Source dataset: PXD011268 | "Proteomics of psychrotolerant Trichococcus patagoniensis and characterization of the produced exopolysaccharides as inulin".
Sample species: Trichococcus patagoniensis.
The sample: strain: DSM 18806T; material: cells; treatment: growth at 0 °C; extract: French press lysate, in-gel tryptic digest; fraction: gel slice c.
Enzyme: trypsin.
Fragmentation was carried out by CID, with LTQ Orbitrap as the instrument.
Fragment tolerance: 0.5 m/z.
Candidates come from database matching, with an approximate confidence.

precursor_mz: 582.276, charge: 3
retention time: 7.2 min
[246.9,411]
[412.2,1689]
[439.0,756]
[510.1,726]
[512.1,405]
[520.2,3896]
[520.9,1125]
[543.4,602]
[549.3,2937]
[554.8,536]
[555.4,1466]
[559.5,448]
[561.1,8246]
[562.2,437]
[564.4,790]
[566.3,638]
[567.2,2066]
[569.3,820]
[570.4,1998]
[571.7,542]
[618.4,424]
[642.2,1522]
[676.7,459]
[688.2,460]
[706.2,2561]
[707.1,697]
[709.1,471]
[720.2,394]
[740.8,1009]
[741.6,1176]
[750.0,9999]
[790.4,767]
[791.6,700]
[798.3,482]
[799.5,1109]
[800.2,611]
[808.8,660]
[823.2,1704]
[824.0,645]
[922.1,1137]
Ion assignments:
mz,ion
439.0,y3 +YEK
510.1,y4 +A
709.1,y6 +KA
412.2,y7++ +N
520.2,y9++ +SE
642.2,y11++ +KD
750.0,y13++ +SE
549.3,y14+++ +M(+15.99)
246.9,b2 +VM(+15.99)
922.1,b8
799.5,b14++
740.8,y13-H2O++
688.2,b6-H2O
706.2,b6 or y12++
823.2,y7 or y14++
Candidates:
* VM(+15.99)SEKDSENKAAYEK	0.99
Mods: oxidation on M2; Formula: C72H117N19O29S; Intensity explained: 53%; Cleavages seen: 9 of 14; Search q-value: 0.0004; From protein: Iron/zinc/copper transport system substrate-binding protein (C8U37_10532, A0A2T5IMT8); Protein's organism: Trichococcus patagoniensis; Measured neutral mass: 1743.806 Da; Stretches of unproven order: S3-E4, K5-D6, S7-E8, K10-A11, Y13-E14